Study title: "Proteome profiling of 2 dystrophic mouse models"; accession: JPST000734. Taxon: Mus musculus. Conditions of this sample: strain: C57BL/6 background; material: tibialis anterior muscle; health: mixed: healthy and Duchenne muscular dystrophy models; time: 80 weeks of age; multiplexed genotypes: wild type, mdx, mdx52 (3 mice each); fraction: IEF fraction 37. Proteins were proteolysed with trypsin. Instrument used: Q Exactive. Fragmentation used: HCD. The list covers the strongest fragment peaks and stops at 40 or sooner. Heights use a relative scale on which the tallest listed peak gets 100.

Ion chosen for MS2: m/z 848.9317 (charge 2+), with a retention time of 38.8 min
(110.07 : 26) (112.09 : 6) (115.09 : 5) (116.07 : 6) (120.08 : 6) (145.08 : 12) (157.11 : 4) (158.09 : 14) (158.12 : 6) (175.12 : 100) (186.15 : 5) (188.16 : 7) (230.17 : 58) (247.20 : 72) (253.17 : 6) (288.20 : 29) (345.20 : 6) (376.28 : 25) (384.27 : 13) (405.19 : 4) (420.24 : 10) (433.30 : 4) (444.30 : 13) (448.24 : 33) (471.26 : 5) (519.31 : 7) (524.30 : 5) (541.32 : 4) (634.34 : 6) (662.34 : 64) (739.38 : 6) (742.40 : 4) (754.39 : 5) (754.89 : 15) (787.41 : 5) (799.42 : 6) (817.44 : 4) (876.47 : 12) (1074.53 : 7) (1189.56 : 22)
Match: [TMT6plex]-W[Dioxidation]VDLTM[Oxidation]DDIRR (prob. 90%)
Mods: a TMT 6/10/11-plex tag on the N-terminus, dioxidation on W1 and oxidation on M6; Theoretical neutral mass: 1695.8453 Da; Precursor mass error: +2.1 ppm; Share of listed intensity explained: 56%; Bonds covered: 5 of 10; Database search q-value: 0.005; Protein: Phosphatidylinositol transfer protein alpha isoform (Pitpna, P53810); Protein's organism: Mus musculus
Ion assignments: 175.12 is y1, 444.30 is y3, 448.24 is b1, 662.34 is b3, 876.47 is b5, 157.11 is y1-H2O, 158.09 is y1-NH3, 541.32 is y4-H2O, 1074.53 is b7-CH4SO, 1189.56 is b8-CH4SO, 420.24 is a1, 519.31 is a2, 634.34 is a3, 112.09 is imm. R-NH3, 230.17 is tag ion